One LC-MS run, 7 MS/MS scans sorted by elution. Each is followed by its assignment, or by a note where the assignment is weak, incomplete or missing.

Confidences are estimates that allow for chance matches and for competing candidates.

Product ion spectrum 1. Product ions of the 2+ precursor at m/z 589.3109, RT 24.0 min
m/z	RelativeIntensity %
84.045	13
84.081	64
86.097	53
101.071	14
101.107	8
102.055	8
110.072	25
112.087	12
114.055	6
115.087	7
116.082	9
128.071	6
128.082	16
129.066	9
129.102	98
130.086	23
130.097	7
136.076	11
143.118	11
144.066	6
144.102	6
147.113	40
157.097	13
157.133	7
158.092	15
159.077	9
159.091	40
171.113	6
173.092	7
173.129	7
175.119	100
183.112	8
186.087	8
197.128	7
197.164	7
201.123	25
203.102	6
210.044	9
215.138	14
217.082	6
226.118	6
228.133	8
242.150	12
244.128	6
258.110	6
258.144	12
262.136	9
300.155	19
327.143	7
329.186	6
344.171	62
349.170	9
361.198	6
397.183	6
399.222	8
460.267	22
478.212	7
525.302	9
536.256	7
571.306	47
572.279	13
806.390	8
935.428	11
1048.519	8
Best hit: KLESLQESDK as its M+1 isotope
Posterior probability: 95%
Intensity explained: 36%
From protein: WASH complex subunit homolog 1 (ddl-2, O18195)
Matched peaks:
147.113: y1
262.136: y2
349.170: y3
478.212: y4
806.390: y7
935.428: y8
1048.519: y9
129.102: y1-H2O
130.086: y1-NH3
244.128: y2-H2O
101.107: a1
84.045: E-H2O immonium
84.081: K-NH3 immonium
86.097: L/I immonium
101.071: Q immonium
102.055: E immonium

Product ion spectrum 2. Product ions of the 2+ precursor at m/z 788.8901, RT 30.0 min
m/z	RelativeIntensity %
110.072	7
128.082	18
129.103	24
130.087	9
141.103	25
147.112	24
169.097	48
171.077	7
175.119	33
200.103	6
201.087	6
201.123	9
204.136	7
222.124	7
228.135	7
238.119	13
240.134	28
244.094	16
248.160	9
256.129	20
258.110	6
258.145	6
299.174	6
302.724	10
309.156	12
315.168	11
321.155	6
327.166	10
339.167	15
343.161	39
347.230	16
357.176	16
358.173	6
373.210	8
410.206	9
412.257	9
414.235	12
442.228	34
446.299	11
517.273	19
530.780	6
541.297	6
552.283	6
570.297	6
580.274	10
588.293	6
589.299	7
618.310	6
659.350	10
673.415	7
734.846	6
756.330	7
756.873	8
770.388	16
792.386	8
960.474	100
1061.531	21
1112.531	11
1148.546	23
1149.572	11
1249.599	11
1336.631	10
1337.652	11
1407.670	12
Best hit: APASTSTPASSTPGTSR as its M+1 isotope
Posterior probability: 99%
Intensity explained: 52%
From protein: Tyrosine-protein phosphatase vhp-1 (vhp-1, Q10038)
Matched peaks:
175.119: y1
517.273: y5
792.386: y8
960.474: y10
1061.531: y11
1148.546: y12
1249.599: y13
1336.631: y14
1407.670: y15
169.097: b2
240.134: b3
327.166: b4
222.124: b3-H2O
309.156: b4-H2O
410.206: b5-H2O
141.103: a2
299.174: a4
238.119: int(PAS-H2O)
256.129: int(PAS)
343.161: int(PASS)
357.176: int(PAST)

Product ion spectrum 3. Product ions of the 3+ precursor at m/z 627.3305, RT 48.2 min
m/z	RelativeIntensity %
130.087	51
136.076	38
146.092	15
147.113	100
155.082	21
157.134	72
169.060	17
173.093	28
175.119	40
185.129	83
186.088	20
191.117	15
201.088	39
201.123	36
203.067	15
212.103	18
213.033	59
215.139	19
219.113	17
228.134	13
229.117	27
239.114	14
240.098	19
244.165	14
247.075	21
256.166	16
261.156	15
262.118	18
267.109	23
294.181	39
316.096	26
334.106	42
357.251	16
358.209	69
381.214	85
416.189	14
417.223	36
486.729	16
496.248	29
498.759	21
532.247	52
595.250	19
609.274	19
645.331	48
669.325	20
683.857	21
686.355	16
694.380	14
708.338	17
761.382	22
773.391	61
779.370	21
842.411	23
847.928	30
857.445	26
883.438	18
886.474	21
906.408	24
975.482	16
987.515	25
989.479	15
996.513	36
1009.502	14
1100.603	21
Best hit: LAAEQHEITISGRDPNK as its M+1 isotope
Posterior probability: 99%
Intensity explained: 38%
From protein: DeHydrogenases, Short chain (CELE_H04M03.3, Q9TYR0)
Matched peaks:
147.113: y1
261.156: y2
358.209: y3
686.355: y6
773.391: y7
886.474: y8
987.515: y9
1100.603: y10
683.857: y12²⁺
847.928: y15²⁺
883.438: y16²⁺
185.129: b2
256.166: b3
779.370: b7
761.382: b14²⁺
130.087: y1-NH3
669.325: y6-NH3
975.482: b9-H2O
157.134: a2
416.189: int(SGRD)

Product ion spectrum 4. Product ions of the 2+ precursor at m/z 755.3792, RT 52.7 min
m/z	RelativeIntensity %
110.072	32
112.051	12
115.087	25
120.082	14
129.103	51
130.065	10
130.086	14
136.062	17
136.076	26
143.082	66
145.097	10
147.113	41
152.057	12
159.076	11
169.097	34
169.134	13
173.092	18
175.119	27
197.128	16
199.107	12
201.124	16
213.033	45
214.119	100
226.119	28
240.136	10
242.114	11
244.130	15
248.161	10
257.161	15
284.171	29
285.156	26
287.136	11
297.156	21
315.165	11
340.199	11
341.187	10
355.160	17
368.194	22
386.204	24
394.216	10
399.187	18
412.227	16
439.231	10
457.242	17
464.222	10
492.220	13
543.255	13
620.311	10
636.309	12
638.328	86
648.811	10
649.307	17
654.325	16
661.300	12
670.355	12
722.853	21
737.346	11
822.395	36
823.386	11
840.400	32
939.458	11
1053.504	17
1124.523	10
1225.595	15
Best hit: AAAATANVW[+15.9949]PEQHK
Posterior probability: 65%
Not ruled out: AAAATANVWP[+15.9949]EQHK (prob. 5%); something unlisted (prob. 30%)
The site of the modification is ambiguous.
Matched peaks, taking the likeliest candidate:
147.113: y1
284.171: y2
412.227: y3
638.328: y5
840.400: y6
939.458: y7
1053.504: y8
1225.595: y10
648.811: y11²⁺
143.082: b2
214.119: b3
285.156: b4
386.204: b5
457.242: b6
670.355: b8
129.103: y1-H2O
130.086: y1-NH3
620.311: y5-H2O
822.395: y6-H2O
823.386: y6-NH3
368.194: b5-H2O
439.231: b6-H2O
115.087: a2
257.161: a4
145.097: int(AT-CO)
173.092: int(AT)
226.119: int(AAT-H2O)
244.130: int(AAT)
287.136: int(TAN)
315.165: int(AAAT)
355.160: int(PEQ)
492.220: int(PEQH)
110.072: H immonium

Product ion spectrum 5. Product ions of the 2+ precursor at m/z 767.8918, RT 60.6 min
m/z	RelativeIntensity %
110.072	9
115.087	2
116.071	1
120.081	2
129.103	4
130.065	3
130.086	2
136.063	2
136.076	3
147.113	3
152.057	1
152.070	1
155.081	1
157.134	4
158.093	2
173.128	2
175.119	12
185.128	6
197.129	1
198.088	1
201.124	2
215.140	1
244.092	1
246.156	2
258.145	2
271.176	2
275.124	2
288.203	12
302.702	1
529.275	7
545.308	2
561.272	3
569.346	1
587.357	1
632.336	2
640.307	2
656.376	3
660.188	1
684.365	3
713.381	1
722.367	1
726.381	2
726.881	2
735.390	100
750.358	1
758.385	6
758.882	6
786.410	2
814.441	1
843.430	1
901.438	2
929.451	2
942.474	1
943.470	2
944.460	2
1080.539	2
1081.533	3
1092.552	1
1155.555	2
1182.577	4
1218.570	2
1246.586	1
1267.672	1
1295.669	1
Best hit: ALLDRDAM[+15.9949]SQELR as its M+1 isotope
Posterior probability: 99%
Intensity explained: 68%
From protein: Myosin-11 (nmy-1, Q20641)
Matched peaks:
175.119: y1
288.203: y2
545.308: y4
632.336: y5
561.272: y9²⁺
185.128: b2
569.346: b5
684.365: b6
1246.586: b11
158.093: y1-NH3
271.176: y2-NH3
786.410: y7-CH4SO
901.438: y8-CH4SO
529.275: y9-CH4SO²⁺
1182.577: b11-CH4SO
157.134: a2
656.376: a6
735.390: parent-CH4SO²⁺
758.385: parent-H2O²⁺
758.882: parent-NH3²⁺

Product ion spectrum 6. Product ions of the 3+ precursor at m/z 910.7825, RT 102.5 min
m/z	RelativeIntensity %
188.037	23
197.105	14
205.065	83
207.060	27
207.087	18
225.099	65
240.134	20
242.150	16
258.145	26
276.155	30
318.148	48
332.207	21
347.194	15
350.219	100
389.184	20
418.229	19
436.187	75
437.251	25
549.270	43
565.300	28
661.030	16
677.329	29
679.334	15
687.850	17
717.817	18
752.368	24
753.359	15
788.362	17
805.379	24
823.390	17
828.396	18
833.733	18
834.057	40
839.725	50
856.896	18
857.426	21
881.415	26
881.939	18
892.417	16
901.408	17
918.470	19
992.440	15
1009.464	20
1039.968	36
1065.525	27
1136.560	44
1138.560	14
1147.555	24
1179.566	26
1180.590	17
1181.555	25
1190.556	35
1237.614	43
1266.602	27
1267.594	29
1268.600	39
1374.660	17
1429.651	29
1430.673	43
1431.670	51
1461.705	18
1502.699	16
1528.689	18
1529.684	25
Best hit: VIHSTIDSDATQSHTAFLQQLC[+57.0215]EK as its M+1 isotope
Posterior probability: 99%
Intensity explained: 50%
From protein: Dynein light chain roadblock (dyrb-1, Q22752)
Matched peaks:
276.155: y2
436.187: y3
549.270: y4
677.329: y5
805.379: y6
918.470: y7
1065.525: y8
1136.560: y9
1237.614: y10
1374.660: y11
687.850: y11²⁺
1461.705: y12
1039.968: y18²⁺
1190.556: y21²⁺
839.725: y22³⁺
350.219: b3
437.251: b4
1268.600: b12
1147.555: b21²⁺
258.145: y2-H2O
788.362: y6-NH3
679.334: y11-NH3²⁺
1181.555: y21-H2O²⁺
332.207: b3-H2O
1138.560: b21-H2O²⁺
207.087: int(HS-H2O)
225.099: int(HS)
242.150: int(LQ)

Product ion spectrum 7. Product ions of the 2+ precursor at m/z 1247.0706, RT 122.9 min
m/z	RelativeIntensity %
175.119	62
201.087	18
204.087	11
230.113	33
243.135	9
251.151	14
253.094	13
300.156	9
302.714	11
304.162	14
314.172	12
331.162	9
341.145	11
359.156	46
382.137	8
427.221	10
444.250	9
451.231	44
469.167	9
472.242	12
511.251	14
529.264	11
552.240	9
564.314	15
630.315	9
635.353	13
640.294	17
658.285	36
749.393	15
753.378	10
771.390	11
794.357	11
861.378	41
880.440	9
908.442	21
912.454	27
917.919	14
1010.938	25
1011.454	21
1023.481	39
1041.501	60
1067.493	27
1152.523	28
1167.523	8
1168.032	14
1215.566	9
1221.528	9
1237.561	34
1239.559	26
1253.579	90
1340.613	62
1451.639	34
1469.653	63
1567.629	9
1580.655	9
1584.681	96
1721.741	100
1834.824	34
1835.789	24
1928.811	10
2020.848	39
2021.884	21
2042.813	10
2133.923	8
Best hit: SAAELGELHDESPDEYNAIFER as its M+1 isotope
Posterior probability: 99%
Intensity explained: 83%
From protein: Probable replication factor A 73 kDa subunit (rpa-1, Q19537)
Matched peaks:
175.119: y1
304.162: y2
451.231: y3
564.314: y4
635.353: y5
749.393: y6
912.454: y7
1041.501: y8
1253.579: y10
1340.613: y11
1469.653: y12
1584.681: y13
1721.741: y14
861.378: y14²⁺
1834.824: y15
917.919: y15²⁺
1010.938: y17²⁺
1067.493: y18²⁺
1167.523: y20²⁺
230.113: b3
359.156: b4
472.242: b5
529.264: b6
771.390: b8
908.442: b9
1023.481: b10
1152.523: b11
1239.559: b12
1451.639: b14
1580.655: b15
1928.811: b18
341.145: b4-H2O
511.251: b6-H2O
640.294: b7-H2O
753.378: b8-H2O
1221.528: b12-H2O
331.162: a4
1237.561: parent-H2O²⁺
201.087: int(AE)
243.135: int(EL)
251.151: int(LH)
253.094: int(HD)
300.156: int(ELG)
314.172: int(AEL)
382.137: int(HDE)
469.167: int(HDES)
1168.032: y20²⁺ M+1

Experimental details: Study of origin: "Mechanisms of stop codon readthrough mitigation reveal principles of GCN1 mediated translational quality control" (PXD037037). Species in the dataset: Caenorhabditis elegans and Homo sapiens. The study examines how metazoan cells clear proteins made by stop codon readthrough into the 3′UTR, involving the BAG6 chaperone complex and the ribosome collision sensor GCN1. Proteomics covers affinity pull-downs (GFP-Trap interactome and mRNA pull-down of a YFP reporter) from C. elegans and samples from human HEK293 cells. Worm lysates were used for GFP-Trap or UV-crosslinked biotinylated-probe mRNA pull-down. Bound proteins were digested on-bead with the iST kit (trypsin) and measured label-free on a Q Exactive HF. Protein cleavage by trypsin. The measurements used Q Exactive HF as the mass spectrometer and HCD for fragmentation.